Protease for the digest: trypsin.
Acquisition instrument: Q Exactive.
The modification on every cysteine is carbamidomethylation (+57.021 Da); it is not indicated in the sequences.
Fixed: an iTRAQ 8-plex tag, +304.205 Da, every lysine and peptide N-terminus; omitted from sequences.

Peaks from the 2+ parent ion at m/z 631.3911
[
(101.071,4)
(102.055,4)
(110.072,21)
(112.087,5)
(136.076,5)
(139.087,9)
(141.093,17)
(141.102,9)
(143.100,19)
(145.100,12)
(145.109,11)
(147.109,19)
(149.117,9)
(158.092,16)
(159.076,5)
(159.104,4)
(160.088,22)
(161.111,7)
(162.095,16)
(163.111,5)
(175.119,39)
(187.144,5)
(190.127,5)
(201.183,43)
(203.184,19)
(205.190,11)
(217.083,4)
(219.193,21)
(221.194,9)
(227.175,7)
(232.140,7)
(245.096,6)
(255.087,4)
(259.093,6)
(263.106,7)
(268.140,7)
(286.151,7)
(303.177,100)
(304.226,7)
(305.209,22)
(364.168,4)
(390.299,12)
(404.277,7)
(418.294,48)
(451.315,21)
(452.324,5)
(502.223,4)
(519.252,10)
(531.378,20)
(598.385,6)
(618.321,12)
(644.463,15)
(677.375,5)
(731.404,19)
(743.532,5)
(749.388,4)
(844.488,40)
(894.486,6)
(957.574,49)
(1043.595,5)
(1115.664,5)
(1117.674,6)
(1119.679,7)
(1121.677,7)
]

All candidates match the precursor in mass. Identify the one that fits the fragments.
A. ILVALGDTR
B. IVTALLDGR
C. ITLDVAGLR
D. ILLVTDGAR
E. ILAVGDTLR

It is D, ILLVTDGAR.

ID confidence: firm, 99%
Annotated peaks:
- 303.177: y3
- 418.294: b1
- 844.488: y8
- 175.119: y1
- 531.378: b2
- 731.404: y7
- 158.092: y1-NH3
- 644.463: b3
- 390.299: a1
- 618.321: y6
- 519.252: y5
- 286.151: y3-NH3
- 743.532: b4
- 112.087: imm(R-NH3)
- 502.223: y5-NH3